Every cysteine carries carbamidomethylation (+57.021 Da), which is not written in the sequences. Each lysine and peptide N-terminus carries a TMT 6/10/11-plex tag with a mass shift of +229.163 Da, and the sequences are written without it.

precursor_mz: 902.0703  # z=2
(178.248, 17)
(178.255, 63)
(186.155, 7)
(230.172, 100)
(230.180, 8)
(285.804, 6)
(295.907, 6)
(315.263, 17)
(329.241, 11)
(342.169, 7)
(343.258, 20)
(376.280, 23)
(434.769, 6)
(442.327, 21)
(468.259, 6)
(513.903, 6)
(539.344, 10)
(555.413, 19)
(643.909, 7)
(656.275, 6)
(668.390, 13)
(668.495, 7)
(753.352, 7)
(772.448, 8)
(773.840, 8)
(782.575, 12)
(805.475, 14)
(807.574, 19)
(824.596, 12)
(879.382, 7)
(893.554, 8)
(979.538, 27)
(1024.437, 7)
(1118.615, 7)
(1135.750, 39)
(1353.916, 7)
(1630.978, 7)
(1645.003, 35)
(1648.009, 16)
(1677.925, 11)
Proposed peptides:
* LVILRPVDEYK [high, 99%]
PTMs: only the fixed ones; Chemical formula: C79[13C]8H145N17[15N]2O21; Calculated mass: 1802.1072 Da; Precursor error: +10.5 ppm; Bond coverage: 8 of 10; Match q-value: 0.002; Residues the ladder does not order: P6-D8
Assignments: 230.172 -> intact tag, 315.263 -> a1, 343.258 -> b1, 376.280 -> y1, 442.327 -> b2, 468.259 -> internal-RPVD, 539.344 -> y2, 555.413 -> b3, 668.390 -> y3, 668.495 -> b4, 807.574 -> b5-NH3, 824.596 -> b5, 893.554 -> precursor-NH3^2, 979.538 -> y6, 1118.615 -> y7-NH3, 1135.750 -> b8

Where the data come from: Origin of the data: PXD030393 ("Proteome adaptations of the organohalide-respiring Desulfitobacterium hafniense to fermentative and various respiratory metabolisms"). The sample under study is from Desulfitobacterium hafniense DCB-2. Conditions of this sample: strain: DCB-2; material: cells; extract: OFF-Gel peptide fraction; fraction: 07. For digestion, trypsin was used. The peptide ions were fragmented by HCD; the mass spectrometer was Orbitrap Fusion Lumos.